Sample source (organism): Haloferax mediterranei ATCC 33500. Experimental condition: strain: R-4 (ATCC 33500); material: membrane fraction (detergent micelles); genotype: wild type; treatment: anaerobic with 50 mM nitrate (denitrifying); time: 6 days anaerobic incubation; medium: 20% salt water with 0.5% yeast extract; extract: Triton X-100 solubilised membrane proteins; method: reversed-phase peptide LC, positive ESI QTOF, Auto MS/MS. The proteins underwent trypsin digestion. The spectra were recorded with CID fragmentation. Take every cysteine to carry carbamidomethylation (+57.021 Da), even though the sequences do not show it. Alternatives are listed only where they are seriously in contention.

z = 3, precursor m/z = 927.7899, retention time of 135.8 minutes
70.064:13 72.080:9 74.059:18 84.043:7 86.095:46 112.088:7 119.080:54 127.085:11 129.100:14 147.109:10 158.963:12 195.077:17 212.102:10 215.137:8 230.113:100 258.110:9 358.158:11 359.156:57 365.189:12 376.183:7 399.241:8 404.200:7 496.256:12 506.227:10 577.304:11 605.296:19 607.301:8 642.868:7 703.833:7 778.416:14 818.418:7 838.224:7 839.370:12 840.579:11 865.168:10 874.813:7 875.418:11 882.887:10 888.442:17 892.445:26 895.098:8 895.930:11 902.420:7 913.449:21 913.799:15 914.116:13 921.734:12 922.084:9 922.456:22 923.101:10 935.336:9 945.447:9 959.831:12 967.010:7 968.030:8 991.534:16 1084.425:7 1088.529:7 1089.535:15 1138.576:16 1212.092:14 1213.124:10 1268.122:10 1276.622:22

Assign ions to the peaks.
imm. V at 72.080, y1++ at 74.059, imm. L/I at 86.095, b2-H2O+ at 212.102, b2+ at 230.113, QE internal at 258.110, b3+ at 359.156, y3+ at 365.189, b4+ at 506.227, b5+ at 605.296, y5+ at 607.301, y6+ at 778.416, b14++ at 839.370, y7-NH3+ at 875.418, y7+ at 892.445, b15++ at 895.930, b16++ at 945.447, y16++ at 967.010, y8+ at 991.534, y19++ at 1138.576, y20++ at 1212.092, y21-NH3++ at 1268.122, y21++ at 1276.622

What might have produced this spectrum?
#1 TQEFVDELDDKLDEIVNK(+43.01)LESMK, 90%

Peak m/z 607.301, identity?
The ion y5+ gives the peak at m/z 607.301; it corresponds to the last 5 residues (LESMK), charge 1+.

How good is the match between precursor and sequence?
We calculate m/z 927.7881, so the error is +1.9 ppm.

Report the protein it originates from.
Transcriptional regulator (HFX_1141, I3R3P7), residues 70 to 92.